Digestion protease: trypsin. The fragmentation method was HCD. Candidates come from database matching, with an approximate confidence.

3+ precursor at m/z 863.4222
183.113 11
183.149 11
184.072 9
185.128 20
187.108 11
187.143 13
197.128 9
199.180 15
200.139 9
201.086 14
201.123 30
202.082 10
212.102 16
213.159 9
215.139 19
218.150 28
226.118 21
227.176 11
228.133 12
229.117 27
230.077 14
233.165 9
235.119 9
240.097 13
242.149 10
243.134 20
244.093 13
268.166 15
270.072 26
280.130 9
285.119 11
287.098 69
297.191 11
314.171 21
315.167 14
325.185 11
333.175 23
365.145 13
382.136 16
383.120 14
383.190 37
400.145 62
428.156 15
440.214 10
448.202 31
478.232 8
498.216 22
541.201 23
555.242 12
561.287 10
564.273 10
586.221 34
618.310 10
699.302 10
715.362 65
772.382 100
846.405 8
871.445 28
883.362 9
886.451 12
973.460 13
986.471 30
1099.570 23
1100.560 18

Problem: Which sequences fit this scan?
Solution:
1) (ac)-AGNDWLNSYLEAILDVGPGLDDAK, 0.99

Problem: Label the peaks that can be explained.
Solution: 218.150 (y2), 333.175 (y3), 448.202 (y4), 561.287 (y5), 618.310 (y6), 715.362 (y7), 772.382 (y8), 871.445 (y9), 986.471 (y10), 1099.570 (y11), 285.119 (b3), 400.145 (b4), 586.221 (b5), 699.302 (b6), 200.139 (y2-H2O), 201.123 (y2-NH3), 315.167 (y3-H2O), 382.136 (b4-H2O), 383.120 (b4-NH3), 883.362 (b8-NH3), 184.072 (internal NS-H2O), 185.128 (internal AI), 199.180 (internal IL-CO), 201.086 (internal EA), 202.082 (internal NS), 212.102 (internal GPG), 215.139 (internal LE-CO), 227.176 (internal IL), 228.133 (internal LN), 229.117 (internal LD), 230.077 (internal ND), 243.134 (internal LE), 268.166 (internal PGL), 287.098 (internal GND), 314.171 (internal LEA), 325.185 (internal GPGL), 365.145 (internal NSY), 383.190 (internal PGLD), 478.232 (internal LNSY), 498.216 (internal PGLDD)